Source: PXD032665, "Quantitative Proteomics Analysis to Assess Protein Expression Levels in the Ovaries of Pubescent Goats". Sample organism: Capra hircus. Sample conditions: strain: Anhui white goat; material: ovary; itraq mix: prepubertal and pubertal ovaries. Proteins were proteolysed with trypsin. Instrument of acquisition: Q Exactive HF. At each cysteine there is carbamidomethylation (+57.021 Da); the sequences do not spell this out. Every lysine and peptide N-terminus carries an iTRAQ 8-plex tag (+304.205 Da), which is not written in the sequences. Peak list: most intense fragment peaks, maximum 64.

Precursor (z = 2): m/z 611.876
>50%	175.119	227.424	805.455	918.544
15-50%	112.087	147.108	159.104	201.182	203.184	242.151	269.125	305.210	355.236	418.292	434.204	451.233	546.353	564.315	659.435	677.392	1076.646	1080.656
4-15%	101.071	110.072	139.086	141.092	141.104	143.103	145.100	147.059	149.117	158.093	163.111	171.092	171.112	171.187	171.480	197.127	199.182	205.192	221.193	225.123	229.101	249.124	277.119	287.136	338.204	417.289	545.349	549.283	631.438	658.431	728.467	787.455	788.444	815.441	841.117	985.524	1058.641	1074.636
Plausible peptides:
#1 IQLIFER (confidence 95%)
Mods: only the fixed ones | Theoretical neutral mass: 1221.7388 Da | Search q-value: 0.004 | Measured neutral mass: 1221.737 Da | Order taken from the database: F5-E6
Ion assignments: 101.071 imm. Q, 112.087 imm. R-17, 158.093 y1-17, 175.119 y1, 287.136 y2-17, 305.210 whole tag, 418.292 b1, 434.204 y3-17, 451.233 y3, 546.353 b2, 564.315 y4, 631.438 a3, 659.435 b3, 677.392 y5, 787.455 y6-18, 788.444 y6-17, 805.455 y6